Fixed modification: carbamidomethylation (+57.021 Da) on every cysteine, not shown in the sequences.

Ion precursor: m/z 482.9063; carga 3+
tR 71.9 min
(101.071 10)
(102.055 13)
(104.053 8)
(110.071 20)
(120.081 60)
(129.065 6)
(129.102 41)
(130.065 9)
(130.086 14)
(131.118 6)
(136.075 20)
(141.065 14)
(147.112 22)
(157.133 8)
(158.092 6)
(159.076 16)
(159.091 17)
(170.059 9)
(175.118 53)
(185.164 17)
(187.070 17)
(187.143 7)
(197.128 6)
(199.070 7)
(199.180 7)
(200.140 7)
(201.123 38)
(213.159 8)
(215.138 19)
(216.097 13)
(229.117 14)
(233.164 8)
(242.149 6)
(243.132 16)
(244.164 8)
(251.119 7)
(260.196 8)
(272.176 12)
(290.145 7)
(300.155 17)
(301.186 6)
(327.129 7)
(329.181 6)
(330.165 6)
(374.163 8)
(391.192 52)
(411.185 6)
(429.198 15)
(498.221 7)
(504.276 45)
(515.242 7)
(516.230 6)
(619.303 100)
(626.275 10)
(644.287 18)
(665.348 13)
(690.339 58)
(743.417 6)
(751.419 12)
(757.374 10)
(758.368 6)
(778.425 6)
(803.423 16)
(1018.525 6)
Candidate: ADLESQLADITDR
Confidence: confident, 99%
Theoretical neutral mass: 1445.6998 Da; Backbone bonds with an ion: 11 of 12; Residues the ladder does not order: A1-D2
Peaks accounted for: 101.071 = imm Q, 102.055 = imm E, 158.092 = y1-NH3, 159.076 = a2, 175.118 = y1, 187.070 = b2, 187.143 = internal-IT-CO, 197.128 = internal-IT-H2O, 201.123 = internal-DL-CO, 215.138 = internal-IT, 216.097 = internal-SQ, 229.117 = internal-DL, 242.149 = internal-QL, 243.132 = internal-LE, 290.145 = y2, 300.155 = b3, 329.181 = internal-SQL, 330.165 = internal-LES, 374.163 = y3-NH3, 391.192 = y3, 411.185 = b4-H2O, 429.198 = b4, 498.221 = b5-H2O, 504.276 = y4, 516.230 = b5, 619.303 = y5, 626.275 = b6-H2O, 644.287 = b6, 690.339 = y6, 757.374 = b7, 803.423 = y7

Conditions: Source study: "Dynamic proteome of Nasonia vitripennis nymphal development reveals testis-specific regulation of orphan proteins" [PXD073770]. The biological source of the sample is Nasonia vitripennis. Digested with trypsin. Run on Q Exactive HF.